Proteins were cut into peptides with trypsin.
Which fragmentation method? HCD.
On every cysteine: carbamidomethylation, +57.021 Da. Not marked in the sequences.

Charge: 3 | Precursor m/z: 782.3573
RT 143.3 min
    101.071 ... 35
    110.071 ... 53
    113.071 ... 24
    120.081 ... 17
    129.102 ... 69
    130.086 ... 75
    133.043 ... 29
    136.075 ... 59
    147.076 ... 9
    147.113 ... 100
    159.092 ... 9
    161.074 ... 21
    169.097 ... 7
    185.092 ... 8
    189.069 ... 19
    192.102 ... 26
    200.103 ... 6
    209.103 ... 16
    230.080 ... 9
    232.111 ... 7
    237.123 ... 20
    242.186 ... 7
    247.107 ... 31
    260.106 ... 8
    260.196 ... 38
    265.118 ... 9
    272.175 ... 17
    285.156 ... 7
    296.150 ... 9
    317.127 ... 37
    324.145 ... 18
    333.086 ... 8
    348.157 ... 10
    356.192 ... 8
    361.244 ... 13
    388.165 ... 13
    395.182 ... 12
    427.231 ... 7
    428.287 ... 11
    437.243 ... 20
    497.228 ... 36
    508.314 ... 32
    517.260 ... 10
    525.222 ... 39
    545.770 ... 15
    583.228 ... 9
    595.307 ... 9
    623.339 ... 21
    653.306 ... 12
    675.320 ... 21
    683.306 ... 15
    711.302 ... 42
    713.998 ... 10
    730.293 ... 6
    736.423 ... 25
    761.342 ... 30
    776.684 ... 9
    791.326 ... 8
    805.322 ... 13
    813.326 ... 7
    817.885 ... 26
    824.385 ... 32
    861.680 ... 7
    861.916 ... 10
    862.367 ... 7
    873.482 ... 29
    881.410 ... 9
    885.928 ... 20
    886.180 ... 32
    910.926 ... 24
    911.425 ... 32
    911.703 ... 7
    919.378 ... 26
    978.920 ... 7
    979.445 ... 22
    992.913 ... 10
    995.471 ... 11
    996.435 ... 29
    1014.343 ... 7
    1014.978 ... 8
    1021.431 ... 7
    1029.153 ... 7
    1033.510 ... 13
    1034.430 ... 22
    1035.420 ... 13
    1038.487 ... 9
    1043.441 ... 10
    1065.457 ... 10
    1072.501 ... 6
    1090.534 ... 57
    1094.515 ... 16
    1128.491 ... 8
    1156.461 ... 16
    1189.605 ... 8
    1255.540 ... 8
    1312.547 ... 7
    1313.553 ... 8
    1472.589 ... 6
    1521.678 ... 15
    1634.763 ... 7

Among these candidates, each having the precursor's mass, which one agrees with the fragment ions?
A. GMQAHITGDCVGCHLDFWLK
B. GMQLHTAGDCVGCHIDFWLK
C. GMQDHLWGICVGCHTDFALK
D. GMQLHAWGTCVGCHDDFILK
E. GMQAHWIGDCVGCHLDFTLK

Choice E, GMQAHWIGDCVGCHLDFTLK. Totals of matched b and y ions: 10 for A, 6 for B, 7 for C, 10 for D and 37 for E.

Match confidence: 99%
Annotated peaks:
101.071: immonium Q
110.071: immonium H
120.081: immonium F
129.102: y1-H2O
130.086: y1-NH3
133.043: immonium C(cam)
147.113: y1
159.092: immonium W
161.074: a2
189.069: b2
200.103: internal-QA
209.103: internal-AH
232.111: internal-MQ-CO
242.186: y2-H2O
260.106: internal-MQ
260.196: y2
296.150: internal-HW-CO
317.127: b3
324.145: internal-HW
333.086: internal-GDC
361.244: y3
388.165: b4
395.182: internal-AHW
437.243: y7++
497.228: a5
508.314: y4
517.260: y8++
525.222: b5
545.770: y9++
595.307: y10++
623.339: y5
675.320: y11++
683.306: a6
711.302: b6
736.423: y6
761.342: y13++
776.684: precursor-NH3+++
805.322: b14++
817.885: y14++
824.385: b7
873.482: y7
881.410: b8
910.926: y15++
911.425: y15++ iso1
919.378: b16++
992.913: b17++
996.435: b9
1014.978: y17++
1033.510: y8
1034.430: b18-H2O++
1043.441: b18++
1090.534: y9
1156.461: b10
1189.605: y10
1255.540: b11
1312.547: b12
1313.553: b12 iso1
1472.589: b13
1521.678: y13
1634.763: y14